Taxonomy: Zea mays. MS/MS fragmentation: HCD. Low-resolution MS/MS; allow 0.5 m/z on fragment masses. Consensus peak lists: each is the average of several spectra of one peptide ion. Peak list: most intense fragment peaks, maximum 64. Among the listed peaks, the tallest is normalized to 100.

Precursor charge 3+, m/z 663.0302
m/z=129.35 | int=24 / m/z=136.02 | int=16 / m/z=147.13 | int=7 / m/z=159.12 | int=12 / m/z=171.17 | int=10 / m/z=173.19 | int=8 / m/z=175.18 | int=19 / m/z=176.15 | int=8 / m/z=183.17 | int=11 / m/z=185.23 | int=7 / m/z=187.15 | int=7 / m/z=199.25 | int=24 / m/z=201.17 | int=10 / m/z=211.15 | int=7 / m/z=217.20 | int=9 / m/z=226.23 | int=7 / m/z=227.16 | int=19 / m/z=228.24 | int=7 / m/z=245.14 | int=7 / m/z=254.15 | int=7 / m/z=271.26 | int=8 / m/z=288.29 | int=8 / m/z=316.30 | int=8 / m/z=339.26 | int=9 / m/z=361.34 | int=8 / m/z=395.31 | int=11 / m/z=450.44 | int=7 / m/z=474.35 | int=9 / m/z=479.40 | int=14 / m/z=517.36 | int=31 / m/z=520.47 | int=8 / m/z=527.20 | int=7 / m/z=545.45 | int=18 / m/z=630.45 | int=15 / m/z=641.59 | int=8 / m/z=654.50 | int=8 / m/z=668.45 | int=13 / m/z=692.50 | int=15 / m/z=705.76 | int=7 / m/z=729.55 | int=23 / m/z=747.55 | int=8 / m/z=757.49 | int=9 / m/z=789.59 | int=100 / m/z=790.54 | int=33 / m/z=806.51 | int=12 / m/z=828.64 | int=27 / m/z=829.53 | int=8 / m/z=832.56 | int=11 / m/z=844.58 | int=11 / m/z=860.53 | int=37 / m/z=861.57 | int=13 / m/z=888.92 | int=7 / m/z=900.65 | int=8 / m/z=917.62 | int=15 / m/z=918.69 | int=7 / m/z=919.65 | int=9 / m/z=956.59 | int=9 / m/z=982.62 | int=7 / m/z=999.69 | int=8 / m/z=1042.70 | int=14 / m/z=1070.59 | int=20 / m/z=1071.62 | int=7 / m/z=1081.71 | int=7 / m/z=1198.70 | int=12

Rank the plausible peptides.
LSYRPNEPLQPFALSVR (0.99)

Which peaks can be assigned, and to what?
136.02 -> Imm-Y, 173.19 -> a2, 175.18 -> y1, 183.17 -> b2-H2O, 201.17 -> b2, 361.34 -> y3, 395.31 -> y7^2, 450.44 -> y8-H2O^2, 474.35 -> y4, 479.40 -> b8^2, 520.47 -> b4, 545.45 -> y5, 692.50 -> y6, 757.49 -> b13^2, 789.59 -> y7, 790.54 -> y7 13C, 832.56 -> a7, 860.53 -> b7, 861.57 -> b7 13C, 917.62 -> y8, 918.69 -> y8 13C, 1070.59 -> b9, 1071.62 -> b9 13C, 1198.70 -> b10

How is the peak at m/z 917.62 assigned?
m/z: 917.62 | Ion: y8 | Description: the last 8 residues (QPFALSVR), charge 1+

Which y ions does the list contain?
y1, y3, y4, y5, y6, y7 and y8.

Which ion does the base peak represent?
The identity of the m/z 789.59 peak is y7: the last 7 residues (PFALSVR), charge 1+.

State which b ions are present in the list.
b2, b4, b7, b8, b9, b10 and b13.